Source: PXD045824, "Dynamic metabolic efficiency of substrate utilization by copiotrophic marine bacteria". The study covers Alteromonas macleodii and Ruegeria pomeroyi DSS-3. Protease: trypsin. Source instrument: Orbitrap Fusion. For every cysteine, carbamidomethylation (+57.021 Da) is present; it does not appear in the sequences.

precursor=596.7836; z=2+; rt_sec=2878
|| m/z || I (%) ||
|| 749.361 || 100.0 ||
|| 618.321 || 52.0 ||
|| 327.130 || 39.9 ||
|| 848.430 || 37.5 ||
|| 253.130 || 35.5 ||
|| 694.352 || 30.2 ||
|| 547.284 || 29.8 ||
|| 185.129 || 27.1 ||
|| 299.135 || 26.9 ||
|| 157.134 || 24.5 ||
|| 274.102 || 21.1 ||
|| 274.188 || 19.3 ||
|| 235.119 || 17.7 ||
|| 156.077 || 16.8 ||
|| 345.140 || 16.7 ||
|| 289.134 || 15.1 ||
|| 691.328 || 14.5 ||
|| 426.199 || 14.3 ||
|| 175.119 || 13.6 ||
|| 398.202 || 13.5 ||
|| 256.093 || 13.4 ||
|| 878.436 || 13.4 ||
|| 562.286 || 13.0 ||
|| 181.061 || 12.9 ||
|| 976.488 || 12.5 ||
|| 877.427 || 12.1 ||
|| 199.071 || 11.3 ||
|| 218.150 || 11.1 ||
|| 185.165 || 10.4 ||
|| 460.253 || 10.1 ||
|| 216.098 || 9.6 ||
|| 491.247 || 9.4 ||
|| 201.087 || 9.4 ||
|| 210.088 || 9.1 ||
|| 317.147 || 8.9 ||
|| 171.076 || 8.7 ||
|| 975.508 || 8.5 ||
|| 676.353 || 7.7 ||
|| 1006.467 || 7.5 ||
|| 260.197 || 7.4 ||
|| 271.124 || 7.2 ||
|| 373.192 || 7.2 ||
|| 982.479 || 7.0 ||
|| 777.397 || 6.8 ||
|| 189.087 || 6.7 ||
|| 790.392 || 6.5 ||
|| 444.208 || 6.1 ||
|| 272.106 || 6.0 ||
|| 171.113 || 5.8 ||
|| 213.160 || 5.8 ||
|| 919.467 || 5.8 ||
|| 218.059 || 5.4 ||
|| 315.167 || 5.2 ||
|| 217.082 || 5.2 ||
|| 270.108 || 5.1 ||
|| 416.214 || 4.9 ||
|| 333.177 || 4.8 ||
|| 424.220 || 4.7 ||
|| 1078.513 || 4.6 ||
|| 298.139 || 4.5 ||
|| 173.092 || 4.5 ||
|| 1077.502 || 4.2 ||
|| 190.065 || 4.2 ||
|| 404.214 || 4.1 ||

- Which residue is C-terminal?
  Arginine, symbol R.

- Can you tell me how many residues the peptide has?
  Residue count: 12.

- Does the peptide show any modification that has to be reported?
  None.

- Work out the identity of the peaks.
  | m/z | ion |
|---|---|
| 175.119 | y1 +R |
| 274.188 | y2 +V |
| 460.253 | y4 +GE |
| 547.284 | y5 +S |
| 618.321 | y6 +A |
| 749.361 | y7 +M |
| 848.430 | y8 +V |
| 919.467 | y9 +A |
| 976.488 | y10 +G |
| 217.082 | b2 +ES |
| 274.102 | b3 +G |
| 345.140 | b4 +A |
| 444.208 | b5 +V |
| 199.071 | b2-H2O |
| 256.093 | b3-H2O |
| 327.130 | b4-H2O |
| 426.199 | b5-H2O |
| 189.087 | a2 |
| 317.147 | a4 |
| 416.214 | a5 |
| 171.113 | internal-AV |
| 216.098 | internal-SGA |
| 315.167 | internal-SGAV |
| 373.192 | internal-AVMA |

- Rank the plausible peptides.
  1. ESGAVMASGEVR | firm
Further peaks fit a co-eluting peptide: LAESVEASADAK (2+), giving b2 185.129, y2 218.150, y3 333.177, y4 404.214, y5 491.247, y6 562.286, y7 691.328, y8 790.392, y9 877.427, y10 1006.467, y11 1077.502